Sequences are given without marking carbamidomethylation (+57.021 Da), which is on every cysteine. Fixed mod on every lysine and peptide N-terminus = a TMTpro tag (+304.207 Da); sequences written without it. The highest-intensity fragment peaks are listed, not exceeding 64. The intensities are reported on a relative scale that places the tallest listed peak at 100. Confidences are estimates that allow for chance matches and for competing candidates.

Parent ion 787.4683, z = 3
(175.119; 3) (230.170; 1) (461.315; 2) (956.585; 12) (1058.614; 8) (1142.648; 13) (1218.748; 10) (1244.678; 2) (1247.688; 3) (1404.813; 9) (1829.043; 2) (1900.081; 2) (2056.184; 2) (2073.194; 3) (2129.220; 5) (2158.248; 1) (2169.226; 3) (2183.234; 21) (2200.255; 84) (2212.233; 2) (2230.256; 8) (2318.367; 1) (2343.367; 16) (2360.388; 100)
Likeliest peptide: RAPVIDADKPVSSQLR (probable, 90%)
Mass error: -0.1 ppm | Matched intensity: 50% | Bond coverage: 6 of 15 | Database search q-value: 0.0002
Assignments:
y1 175.119
b1 461.315
b6 956.585
b8 1142.648
y8 1218.748
y10 1404.813
y14 1829.043
y15 1900.081
b14-NH3 2056.184
b14 2073.194
precursor 2360.388

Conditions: This sample is of Rattus norvegicus origin. Recorded for this sample: material: hippocampus; time: aged (70 weeks old at start); tmt mix: ethanol gavage and water gavage rats; fraction: 7. The protease here was trypsin. What were the spectra measured on? Q Exactive HF.